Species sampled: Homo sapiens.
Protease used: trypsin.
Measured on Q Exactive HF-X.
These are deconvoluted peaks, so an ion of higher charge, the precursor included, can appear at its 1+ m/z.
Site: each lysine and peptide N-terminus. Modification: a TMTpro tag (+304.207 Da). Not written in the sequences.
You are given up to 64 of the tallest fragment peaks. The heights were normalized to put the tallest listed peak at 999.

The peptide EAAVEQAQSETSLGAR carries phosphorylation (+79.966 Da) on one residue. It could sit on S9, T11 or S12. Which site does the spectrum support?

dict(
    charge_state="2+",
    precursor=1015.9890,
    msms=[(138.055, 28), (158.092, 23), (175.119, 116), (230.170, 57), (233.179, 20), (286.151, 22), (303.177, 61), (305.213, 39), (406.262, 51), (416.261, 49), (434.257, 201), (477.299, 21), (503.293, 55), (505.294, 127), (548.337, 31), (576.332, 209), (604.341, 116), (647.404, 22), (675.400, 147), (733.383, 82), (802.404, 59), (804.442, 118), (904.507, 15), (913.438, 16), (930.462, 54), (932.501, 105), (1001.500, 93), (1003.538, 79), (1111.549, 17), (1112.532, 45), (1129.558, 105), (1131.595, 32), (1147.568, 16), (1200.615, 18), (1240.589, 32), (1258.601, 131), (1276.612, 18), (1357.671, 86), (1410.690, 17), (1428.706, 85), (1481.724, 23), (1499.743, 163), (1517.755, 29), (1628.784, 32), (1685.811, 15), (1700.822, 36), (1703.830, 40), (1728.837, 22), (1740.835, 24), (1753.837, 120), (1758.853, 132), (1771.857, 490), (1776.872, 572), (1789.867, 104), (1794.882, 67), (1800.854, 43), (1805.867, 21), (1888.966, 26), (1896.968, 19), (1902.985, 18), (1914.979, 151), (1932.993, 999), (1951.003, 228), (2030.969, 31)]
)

The residue carrying it is S9: EAAVEQAQS(ph)ETSLGAR. Compatible with y6 at 604.341 and y7 at 733.383: S9. Not compatible: T11. The evidence from y5 at 503.293, y6 at 604.341 and y7 at 733.383 fits S9 and not S12.

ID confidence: confident
Assignments:
- b3, 576.332
- b1, 434.257
- y15-H3PO4, 1499.743
- b4, 675.400
- y12-H3PO4, 1258.601
- b2, 505.294
- b5, 804.442
- y1, 175.119
- y6, 604.341
- y11-H3PO4, 1129.558
- b6, 932.501
- y10-H3PO4, 1001.500
- y13-H3PO4, 1357.671
- y14-H3PO4, 1428.706
- y7, 733.383
- b7, 1003.538
- y3, 303.177
- y8-H3PO4, 802.404
- y5, 503.293
- y9-H3PO4, 930.462
- a1, 406.262
- y4, 416.261
- intact tag, 305.213
- b8, 1131.595
- prec, 2030.969
- a3, 548.337
- y1-NH3, 158.092
- y3-NH3, 286.151
- a4, 647.404
- a2, 477.299
- b9-H3PO4, 1200.615
- a6, 904.507